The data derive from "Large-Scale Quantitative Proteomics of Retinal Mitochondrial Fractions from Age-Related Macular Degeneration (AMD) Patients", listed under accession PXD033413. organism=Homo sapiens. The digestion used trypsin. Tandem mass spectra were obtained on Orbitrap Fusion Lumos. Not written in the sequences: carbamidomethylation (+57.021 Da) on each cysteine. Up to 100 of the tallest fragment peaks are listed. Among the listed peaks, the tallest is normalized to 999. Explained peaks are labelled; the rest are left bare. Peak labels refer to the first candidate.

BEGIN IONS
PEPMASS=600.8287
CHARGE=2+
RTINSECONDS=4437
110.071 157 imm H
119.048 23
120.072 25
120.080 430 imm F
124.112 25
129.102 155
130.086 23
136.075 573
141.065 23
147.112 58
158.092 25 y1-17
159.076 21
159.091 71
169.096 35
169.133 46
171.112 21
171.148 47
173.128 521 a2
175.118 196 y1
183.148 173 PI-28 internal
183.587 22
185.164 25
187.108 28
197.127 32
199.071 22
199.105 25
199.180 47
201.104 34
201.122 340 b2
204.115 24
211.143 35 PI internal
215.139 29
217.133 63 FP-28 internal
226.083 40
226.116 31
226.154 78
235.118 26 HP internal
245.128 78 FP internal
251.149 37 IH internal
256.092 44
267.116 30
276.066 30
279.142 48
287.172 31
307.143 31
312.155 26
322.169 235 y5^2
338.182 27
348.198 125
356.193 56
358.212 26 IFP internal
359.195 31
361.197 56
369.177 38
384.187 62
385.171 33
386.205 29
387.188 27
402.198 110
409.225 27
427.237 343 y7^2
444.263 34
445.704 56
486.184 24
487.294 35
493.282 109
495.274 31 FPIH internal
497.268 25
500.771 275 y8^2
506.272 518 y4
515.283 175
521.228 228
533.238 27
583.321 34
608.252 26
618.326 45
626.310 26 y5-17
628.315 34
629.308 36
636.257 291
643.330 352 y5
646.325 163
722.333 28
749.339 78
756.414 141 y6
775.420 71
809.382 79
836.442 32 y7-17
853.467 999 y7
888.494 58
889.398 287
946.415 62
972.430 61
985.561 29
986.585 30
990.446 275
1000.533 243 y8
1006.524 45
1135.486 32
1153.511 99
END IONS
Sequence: SIFPIHPSFR (confident)
Mods: none
Calculated mass: 1199.6451 Da
Mass error: -1.9 ppm
Matched intensity: 51%
Backbone bonds with an ion: 6 of 9
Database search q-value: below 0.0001
Source protein: von Willebrand factor A domain-containing protein 8 (VWA8, A3KMH1)
Position in protein: 568-577
Species: Homo sapiens
Precursor neutral mass: 1199.643 Da
Stretches of unproven order: S1-I2, P7-F9